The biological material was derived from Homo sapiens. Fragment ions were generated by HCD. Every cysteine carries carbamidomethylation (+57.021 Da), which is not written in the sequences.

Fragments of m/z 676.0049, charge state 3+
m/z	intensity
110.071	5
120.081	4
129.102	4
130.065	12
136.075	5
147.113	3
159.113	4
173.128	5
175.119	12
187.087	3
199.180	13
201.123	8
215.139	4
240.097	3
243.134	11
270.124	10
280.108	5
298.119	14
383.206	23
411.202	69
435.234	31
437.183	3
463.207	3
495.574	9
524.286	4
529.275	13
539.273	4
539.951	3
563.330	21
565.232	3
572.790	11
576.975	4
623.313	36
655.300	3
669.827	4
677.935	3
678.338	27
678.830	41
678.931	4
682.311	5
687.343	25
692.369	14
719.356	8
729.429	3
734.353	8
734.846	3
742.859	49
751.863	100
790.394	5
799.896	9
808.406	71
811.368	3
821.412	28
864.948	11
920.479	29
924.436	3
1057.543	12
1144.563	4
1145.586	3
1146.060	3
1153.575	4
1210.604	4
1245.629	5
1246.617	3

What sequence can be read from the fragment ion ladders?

Taking the precursor at m/z 676.0049 with its charge of 3+, we get a neutral mass of 2024.993 Da.

y ions: C-terminus first, starting mass water plus a proton (19.018):
y1 175.119: +156.101 = R
y3 435.234: +260.115 = perhaps L/I + M(+15.99), or P + Y (order unknown)
y4 563.330: +128.096 = K
y5 692.369: +129.039 = E
y6 821.412: +129.043 = E
y7 920.479: +99.067 = V
y8 1057.543: +137.064 = H
y9 1144.563: +87.020 = S
y10 1245.629: +101.066 = T
What is left from the last y ion to MH+: 780.37 = residues not identified by this step

b series, N-terminal end first, starting from the mass of a proton (1.007):
b? 298.119: +297.112 = residues not identified by this step
b? 411.202: +113.083 = L/I
b? 524.286: +113.084 = L/I

Joining the ladders at b 524.286 and y 1245.629: 257.09 = perhaps C(+57.02) + P, or E + Q (order unknown)

Reading, N- to C-terminus: [297.112]LL[257.09]TSHVEEK[260.115]R (unresolved stretches are given as masses). Read L as L or I.

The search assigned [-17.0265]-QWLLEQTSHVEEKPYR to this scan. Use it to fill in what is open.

297.112: [-17.0265]-QW, 297.111 by calculation
257.09: EQ, 257.101 by calculation
260.115: PY, 260.116 by calculation
Whole peptide: calculated 2024.996 Da, measured 2024.993.

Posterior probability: 99%
Assignments: y1 175.119 | y3 435.234 | y4 563.330 | y5 692.369 | y6 821.412 | y7 920.479 | y8 1057.543 | y8^2 529.275 | y9 1144.563 | y9^2 572.790 | y10 1245.629 | y10^2 623.313 | y11^2 687.343 | y12^2 751.863 | y13^2 808.406 | y13^3 539.273 | y14^2 864.948 | b2 298.119 | b3 411.202 | b4 524.286 | y11-18^2 678.338 | y11-17^2 678.830 | y12-18^2 742.859 | y13-17^2 799.896 | b2-18 280.108 | a2 270.124 | a3 383.206 | internal LE-28 215.139 | internal LE 243.134 | immonium H 110.071 | immonium Y 136.075